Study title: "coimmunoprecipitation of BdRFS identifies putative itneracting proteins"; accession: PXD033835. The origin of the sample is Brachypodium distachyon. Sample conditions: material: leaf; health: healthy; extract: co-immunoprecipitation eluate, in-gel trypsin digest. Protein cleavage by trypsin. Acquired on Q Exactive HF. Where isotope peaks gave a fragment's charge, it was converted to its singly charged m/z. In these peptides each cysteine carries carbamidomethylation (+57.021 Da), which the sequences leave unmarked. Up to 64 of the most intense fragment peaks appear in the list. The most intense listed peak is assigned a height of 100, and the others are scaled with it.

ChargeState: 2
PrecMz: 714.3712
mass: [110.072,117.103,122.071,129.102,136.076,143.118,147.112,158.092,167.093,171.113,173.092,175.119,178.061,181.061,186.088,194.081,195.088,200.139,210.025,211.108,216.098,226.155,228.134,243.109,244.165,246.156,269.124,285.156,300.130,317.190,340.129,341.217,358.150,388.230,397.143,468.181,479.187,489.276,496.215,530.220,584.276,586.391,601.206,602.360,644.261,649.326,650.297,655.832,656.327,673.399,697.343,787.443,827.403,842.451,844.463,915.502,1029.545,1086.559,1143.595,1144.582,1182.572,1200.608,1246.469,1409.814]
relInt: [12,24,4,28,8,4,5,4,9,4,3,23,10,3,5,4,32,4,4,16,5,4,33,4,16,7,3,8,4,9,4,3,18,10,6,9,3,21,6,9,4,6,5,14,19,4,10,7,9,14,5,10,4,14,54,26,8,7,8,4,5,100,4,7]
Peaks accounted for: y1-NH3 (158.092) | internal-TA (173.092) | y1 (175.119) | internal-QG (186.088) | a2 (200.139) | b2-NH3 (211.108) | b2 (228.134) | internal-QGG (243.109) | y2 (246.156) | b3 (285.156) | internal-QGGG (300.130) | y3 (317.190) | y4 (388.230) | y5 (489.276) | b6-NH3 (496.215) | b7 (584.276) | y6 (602.360) | y15-H2O 2+ (655.832) | y15-NH3 2+ (656.327) | y7 (673.399) | y8 (787.443) | y9 (844.463) | y10 (915.502) | y11 (1029.545) | y12 (1086.559) | y13 (1143.595) | b14 (1182.572) | y14 (1200.608)
Sequence: VQGGGNAGNALTAAAR
Chance of being right: 99%
Modifications: none | Elemental formula: C57H98N22O21 | Calculated monoisotopic mass: 1426.7277 Da | Precursor error: +0.1 ppm | Matched intensity: 58% | Bonds covered: 14 of 15 | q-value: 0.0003 | Species: Brachypodium distachyon | Measured neutral mass: 1426.728 Da | Stretches of unproven order: V1-Q2